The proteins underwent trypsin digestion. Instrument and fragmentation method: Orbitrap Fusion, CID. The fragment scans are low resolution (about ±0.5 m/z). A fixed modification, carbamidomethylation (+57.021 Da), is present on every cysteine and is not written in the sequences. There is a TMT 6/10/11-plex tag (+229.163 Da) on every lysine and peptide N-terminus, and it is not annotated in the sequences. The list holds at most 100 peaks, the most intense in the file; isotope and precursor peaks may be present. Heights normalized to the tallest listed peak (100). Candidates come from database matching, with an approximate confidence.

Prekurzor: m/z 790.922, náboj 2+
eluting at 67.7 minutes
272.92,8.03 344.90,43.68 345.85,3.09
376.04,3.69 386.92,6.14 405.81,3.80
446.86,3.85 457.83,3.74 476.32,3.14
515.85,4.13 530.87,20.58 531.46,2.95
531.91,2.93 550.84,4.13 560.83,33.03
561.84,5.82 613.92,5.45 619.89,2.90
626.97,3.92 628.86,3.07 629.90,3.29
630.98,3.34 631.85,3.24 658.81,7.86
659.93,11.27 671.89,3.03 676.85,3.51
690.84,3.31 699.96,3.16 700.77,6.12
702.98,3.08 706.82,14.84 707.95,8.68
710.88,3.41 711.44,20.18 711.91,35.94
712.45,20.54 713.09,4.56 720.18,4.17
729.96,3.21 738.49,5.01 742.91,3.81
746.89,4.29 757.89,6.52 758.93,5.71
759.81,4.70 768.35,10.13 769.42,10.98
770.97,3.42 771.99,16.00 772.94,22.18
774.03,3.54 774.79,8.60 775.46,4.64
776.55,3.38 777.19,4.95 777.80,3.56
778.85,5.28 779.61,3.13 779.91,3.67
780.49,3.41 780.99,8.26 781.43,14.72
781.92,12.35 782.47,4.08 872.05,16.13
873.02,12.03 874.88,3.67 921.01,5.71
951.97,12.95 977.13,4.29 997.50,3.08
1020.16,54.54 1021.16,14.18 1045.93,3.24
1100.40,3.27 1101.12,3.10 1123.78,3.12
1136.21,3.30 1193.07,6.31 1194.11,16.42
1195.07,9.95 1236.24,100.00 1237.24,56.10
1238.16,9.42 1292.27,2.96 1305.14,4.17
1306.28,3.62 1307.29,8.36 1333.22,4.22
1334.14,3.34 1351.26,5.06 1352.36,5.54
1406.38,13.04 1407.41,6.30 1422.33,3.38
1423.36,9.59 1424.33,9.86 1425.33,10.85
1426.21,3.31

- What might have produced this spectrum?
  DTDVEYLEIVR, probability 0.90

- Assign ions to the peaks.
  * 1236.24 = y10
* 1237.24 = y10 isotope
* 1020.16 = y8
* 344.90 = b1
* 560.83 = b3
* 1194.11 = b8
* 781.43 = p-H2O^2
* 1021.16 = y8 isotope
* 1406.38 = b10
* 951.97 = b6
* 659.93 = b4
* 1195.07 = b8 isotope
* 1307.29 = b9
* 1407.41 = b10 isotope
* 386.92 = y3
* 561.84 = b3 isotope
* 921.01 = y7
* 515.85 = y4
* 770.97 = b5-H2O

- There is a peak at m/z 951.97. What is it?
  The peak at m/z 951.97 belongs to b6, i.e. the first 6 residues (DTDVEY), charge 1+.